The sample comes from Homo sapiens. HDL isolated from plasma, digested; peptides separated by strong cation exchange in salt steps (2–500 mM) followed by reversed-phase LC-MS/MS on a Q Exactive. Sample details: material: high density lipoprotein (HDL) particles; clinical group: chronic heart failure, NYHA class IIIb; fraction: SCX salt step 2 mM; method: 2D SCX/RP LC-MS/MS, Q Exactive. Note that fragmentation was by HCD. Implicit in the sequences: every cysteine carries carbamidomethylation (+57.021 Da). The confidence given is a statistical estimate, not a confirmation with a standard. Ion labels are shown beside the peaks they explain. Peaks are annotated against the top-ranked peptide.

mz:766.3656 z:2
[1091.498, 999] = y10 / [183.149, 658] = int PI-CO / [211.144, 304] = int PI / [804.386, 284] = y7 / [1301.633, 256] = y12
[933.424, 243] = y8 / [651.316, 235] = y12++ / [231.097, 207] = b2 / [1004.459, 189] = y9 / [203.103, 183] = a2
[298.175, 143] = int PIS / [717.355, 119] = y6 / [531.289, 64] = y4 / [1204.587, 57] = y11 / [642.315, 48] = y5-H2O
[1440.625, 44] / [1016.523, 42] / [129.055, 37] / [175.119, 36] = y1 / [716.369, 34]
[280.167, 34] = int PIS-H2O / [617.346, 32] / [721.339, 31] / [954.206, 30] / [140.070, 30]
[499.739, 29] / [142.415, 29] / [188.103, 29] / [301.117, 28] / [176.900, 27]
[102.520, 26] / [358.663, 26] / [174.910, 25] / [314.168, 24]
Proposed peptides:
1) TEPISAESGEQVER - 99%
Mods: none
Elemental formula: C62H102N18O27
Explained intensity: 89%
From protein: Apolipoprotein L1 (APOL1, O14791)
Taxon: Homo sapiens
Residues the ladder does not order: T1-E2, G9-E10, Q11-E13